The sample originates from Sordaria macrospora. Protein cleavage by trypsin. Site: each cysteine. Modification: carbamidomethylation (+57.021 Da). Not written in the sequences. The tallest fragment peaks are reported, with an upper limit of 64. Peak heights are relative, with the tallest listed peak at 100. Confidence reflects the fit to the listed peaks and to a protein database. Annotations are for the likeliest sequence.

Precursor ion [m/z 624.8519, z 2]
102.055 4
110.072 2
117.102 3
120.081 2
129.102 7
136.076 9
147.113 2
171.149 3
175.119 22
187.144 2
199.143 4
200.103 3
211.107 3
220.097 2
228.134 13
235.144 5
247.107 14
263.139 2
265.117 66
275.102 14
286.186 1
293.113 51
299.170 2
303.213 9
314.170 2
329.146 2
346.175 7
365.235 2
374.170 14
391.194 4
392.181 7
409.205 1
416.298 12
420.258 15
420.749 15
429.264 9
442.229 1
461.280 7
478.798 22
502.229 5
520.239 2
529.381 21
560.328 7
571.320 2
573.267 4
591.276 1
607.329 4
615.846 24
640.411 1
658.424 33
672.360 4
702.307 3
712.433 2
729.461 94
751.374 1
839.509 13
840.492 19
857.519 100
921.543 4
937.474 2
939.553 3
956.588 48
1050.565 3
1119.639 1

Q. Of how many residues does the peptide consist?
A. A total of 10 residues.

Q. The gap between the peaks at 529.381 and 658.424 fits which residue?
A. Measured gap 129.043 versus residue mass 129.043: a match to glutamate (E).

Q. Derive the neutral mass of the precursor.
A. Evaluating 2 × (m/z − 1.00728) gives 1247.689 Da.

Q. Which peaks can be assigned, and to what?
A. {"a1": 102.06, "imm Y": 136.08, "y1": 175.12, "QA internal": 200.10, "VQ internal": 228.13, "YV-CO internal": 235.14, "YV internal": 263.14, "a2": 265.12, "b2-H2O": 275.10, "y2-NH3": 286.19, "b2": 293.11, "VQA internal": 299.17, "y2": 303.21, "AEL internal": 314.17, "QAE internal": 329.15, "y6(2+)": 365.24, "b3-H2O": 374.17, "YVQ internal": 391.19, "b3": 392.18, "y3": 416.30, "y7-H2O(2+)": 420.26, "y7-NH3(2+)": 420.75, "y7(2+)": 429.26, "QAEL internal": 442.23, "y8(2+)": 478.80, "b4-H2O": 502.23, "b4": 520.24, "y4": 529.38, "y9(2+)": 560.33, "b5-H2O": 573.27, "b5": 591.28, "precursor-H2O(2+)": 615.85, "y5-H2O": 640.41, "y5": 658.42, "b6-H2O": 702.31, "y6-NH3": 712.43, "y6": 729.46, "y7-H2O": 839.51, "y7-NH3": 840.49, "y7": 857.52, "y8-NH3": 939.55, "y8": 956.59}

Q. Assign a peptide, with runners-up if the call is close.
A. EYVQAELLKR
P(correct): 99%

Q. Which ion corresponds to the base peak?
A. It is y7 at m/z 857.519: the last 7 residues (QAELLKR), charge 1+.

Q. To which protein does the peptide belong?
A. Clustered mitochondria protein homolog (CLU1, A0A8S8ZTN5), residues 521 to 530.

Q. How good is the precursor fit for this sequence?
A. The error is +1.5 ppm relative to the theoretical m/z of 624.8510.

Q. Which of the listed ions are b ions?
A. b2, b3, b4 and b5.